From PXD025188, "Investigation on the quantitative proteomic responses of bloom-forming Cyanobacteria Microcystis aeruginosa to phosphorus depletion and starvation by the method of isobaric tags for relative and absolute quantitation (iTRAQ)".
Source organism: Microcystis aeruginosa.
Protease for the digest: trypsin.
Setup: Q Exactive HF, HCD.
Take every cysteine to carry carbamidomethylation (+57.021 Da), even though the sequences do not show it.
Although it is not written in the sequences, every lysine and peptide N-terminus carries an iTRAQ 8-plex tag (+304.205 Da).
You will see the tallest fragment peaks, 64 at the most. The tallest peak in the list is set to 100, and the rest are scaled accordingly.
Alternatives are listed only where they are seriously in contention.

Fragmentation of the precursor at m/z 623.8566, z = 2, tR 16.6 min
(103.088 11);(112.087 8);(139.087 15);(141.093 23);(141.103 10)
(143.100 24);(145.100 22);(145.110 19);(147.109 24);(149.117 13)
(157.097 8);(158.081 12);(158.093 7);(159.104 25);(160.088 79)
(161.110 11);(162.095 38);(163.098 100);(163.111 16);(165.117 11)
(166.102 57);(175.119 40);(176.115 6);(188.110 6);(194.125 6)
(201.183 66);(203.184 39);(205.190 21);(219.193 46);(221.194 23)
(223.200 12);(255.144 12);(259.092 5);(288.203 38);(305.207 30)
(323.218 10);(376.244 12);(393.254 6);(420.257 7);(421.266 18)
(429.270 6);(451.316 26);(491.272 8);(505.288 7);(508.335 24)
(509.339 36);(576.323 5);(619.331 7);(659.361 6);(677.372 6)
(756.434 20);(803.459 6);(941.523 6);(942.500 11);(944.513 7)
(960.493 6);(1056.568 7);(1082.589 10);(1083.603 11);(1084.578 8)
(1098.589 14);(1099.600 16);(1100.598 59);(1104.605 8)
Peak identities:
  175.119 y1
  756.434 y7
  376.244 b1
  491.272 b2
  619.331 b3
  803.459 b5
  158.093 y1-17
  255.144 y2-17
  112.087 immonium R-17
Call: ADQIAATPR [0.90]
Calculated mass: 1245.6984 Da | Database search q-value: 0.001 | Protein match: Curli production assembly/transport component (MAE_13660, B0JU00) | Organism: Microcystis aeruginosa | Stretches of unproven order: I4-A5, A6-P8